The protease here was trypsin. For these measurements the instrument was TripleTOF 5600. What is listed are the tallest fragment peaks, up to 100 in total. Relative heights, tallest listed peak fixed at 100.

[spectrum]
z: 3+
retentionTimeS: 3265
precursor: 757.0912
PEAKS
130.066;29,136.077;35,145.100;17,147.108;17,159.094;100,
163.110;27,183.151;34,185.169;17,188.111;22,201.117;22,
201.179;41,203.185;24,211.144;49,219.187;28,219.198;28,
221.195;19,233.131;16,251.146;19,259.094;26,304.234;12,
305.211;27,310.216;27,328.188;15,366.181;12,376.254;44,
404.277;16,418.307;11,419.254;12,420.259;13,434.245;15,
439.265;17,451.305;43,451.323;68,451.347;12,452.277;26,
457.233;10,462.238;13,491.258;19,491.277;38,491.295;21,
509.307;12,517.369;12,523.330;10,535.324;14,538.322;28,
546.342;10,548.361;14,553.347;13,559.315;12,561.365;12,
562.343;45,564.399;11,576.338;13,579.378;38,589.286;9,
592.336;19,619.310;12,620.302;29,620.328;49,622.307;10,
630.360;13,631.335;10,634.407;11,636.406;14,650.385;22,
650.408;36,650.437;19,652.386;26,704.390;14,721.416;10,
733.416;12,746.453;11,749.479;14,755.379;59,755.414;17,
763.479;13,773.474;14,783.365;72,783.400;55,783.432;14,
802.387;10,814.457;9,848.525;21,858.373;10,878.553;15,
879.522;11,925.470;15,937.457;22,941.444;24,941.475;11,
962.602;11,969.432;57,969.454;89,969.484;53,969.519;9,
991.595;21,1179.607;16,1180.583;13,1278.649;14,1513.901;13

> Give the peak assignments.
451.323 y1+, 579.378 y2+, 650.408 y3+, 991.595 y6+, 376.254 b1+, 491.277 b2+, 620.328 b3+, 969.454 b5+, 1179.607 b7+, 1278.649 b8+, 561.365 y2-H2O+, 562.343 y2-NH3+, 592.336 a3+, 328.188 VLD internal, 538.322 PLVLD internal, 136.077 Y immonium, 159.094 W immonium, 305.211 cleaved tag

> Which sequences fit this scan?
[iTRAQ8plex]-ADEYWPLVLDIAQK[iTRAQ8plex] - near certain, 99%